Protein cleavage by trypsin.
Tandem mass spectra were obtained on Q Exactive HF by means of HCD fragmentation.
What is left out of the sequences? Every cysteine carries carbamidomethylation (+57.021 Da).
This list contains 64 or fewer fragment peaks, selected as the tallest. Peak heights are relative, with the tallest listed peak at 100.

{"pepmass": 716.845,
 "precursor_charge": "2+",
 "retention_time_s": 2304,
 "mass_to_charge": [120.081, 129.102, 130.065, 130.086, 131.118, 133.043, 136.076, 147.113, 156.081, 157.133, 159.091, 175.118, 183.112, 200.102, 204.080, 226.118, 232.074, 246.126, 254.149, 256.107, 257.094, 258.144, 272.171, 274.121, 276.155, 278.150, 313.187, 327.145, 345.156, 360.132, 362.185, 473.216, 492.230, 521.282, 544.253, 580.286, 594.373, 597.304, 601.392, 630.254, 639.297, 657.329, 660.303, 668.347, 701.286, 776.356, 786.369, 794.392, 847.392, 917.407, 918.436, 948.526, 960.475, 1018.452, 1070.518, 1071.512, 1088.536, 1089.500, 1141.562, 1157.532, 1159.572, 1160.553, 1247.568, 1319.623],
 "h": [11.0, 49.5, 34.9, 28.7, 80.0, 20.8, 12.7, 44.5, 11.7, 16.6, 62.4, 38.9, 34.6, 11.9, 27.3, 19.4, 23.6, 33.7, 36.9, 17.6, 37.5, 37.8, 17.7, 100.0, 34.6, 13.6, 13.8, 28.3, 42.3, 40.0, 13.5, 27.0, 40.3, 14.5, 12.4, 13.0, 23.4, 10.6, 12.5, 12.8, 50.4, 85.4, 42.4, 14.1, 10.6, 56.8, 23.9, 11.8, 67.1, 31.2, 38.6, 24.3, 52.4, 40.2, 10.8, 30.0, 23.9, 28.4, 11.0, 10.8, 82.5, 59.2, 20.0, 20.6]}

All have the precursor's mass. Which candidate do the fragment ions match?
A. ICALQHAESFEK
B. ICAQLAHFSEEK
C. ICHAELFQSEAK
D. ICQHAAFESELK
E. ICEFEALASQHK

Answer: B
Matches (b and y ions) = 14 for A, 17 for B, 6 for C, 6 for D and 6 for E.

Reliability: 99%
Annotation: y1 = 147.113; y2 = 276.155; y4 = 492.230; y5 = 639.297; y6 = 776.356; y7 = 847.392; y8 = 960.475; y9 = 1088.536; y10 = 1159.572; y10++ = 580.286; y11++ = 660.303; b2 = 274.121; b3 = 345.156; b4 = 473.216; b6 = 657.329; b7 = 794.392; b10 = 1157.532; y1-H2O = 129.102; y1-NH3 = 130.086; y2-H2O = 258.144; y9-H2O = 1070.518; y9-NH3 = 1071.512; y10-H2O = 1141.562; b2-H2O = 256.107; b3-H2O = 327.145; a2 = 246.126; internal-AQ = 200.102; internal-CA-CO = 204.080; internal-CA = 232.074; internal-AQL = 313.187; internal-CAQ = 360.132; immonium F = 120.081; immonium C(cam) = 133.043
Probable co-eluting peptide: WSAATMEPQQER, 2+, precursor 717.32. Ions: y1 = 175.118; y6 = 786.369; y7 = 917.407; y9 = 1089.500; y11 = 1247.568